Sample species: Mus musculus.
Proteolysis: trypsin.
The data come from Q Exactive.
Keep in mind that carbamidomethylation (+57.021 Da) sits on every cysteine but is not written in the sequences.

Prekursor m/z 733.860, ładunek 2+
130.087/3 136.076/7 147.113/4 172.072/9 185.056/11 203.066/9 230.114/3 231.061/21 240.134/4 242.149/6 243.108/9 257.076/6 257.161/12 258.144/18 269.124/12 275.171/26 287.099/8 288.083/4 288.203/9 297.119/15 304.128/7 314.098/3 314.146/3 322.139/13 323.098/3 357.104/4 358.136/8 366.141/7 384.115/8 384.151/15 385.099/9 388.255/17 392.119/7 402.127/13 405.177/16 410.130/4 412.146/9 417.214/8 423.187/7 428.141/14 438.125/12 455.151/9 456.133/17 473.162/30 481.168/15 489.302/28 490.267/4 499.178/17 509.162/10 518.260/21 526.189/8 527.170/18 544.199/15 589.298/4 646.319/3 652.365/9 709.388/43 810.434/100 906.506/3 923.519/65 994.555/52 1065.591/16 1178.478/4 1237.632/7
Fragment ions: 147.113 y1, 275.171 y2, 388.255 y3, 489.302 y4, 652.365 y5, 709.388 y6, 810.434 y7, 923.519 y8, 994.555 y9, 1065.591 y10, 231.061 b2, 288.083 b3, 402.127 b4, 473.162 b5, 544.199 b6, 130.087 y1-NH3, 257.161 y2-H2O, 258.144 y2-NH3, 384.115 b4-H2O, 385.099 b4-NH3, 455.151 b5-H2O, 456.133 b5-NH3, 526.189 b6-H2O, 527.170 b6-NH3, 203.066 a2, 172.072 internal-GN, 242.149 internal-IQ, 243.108 internal-GNA, 287.099 internal-DGN, 304.128 internal-TGY-H2O, 314.146 internal-GNAA, 322.139 internal-TGY, 358.136 internal-DGNA, 423.187 internal-TGYT, 136.076 Imm-Y
Candidate: DDGNAAITGYTIQK (firm, 99%)
Theoretical neutral mass: 1465.7049 Da
Intensity explained: 71%
Cleavages seen: 12 of 13
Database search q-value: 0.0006
From protein: Myosin-binding protein C, slow-type (Mybpc1, A0A571BEN1)
Organism: Mus musculus